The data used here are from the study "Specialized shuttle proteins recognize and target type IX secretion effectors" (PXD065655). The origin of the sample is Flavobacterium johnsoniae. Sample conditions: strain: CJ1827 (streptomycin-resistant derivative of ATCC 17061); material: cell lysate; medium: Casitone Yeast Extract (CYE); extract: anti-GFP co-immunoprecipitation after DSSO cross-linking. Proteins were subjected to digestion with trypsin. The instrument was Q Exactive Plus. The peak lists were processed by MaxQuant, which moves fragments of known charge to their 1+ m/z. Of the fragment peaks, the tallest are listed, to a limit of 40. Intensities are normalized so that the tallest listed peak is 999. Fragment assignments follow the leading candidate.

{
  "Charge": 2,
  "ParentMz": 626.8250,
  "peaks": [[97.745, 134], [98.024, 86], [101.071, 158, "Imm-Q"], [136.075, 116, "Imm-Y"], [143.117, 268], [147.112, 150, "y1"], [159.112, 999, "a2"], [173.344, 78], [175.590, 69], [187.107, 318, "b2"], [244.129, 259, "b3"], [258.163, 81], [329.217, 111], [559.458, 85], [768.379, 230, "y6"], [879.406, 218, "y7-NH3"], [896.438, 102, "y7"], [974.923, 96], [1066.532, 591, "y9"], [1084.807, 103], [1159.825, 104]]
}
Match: SVGIQTYDEIK, confident
Modifications: none | Chemical formula: C55H89N13O20 | Organism: Flavobacterium johnsoniae | Measured neutral mass: 1251.635 Da | Order not shown by the fragments: S1-V2, T6-I10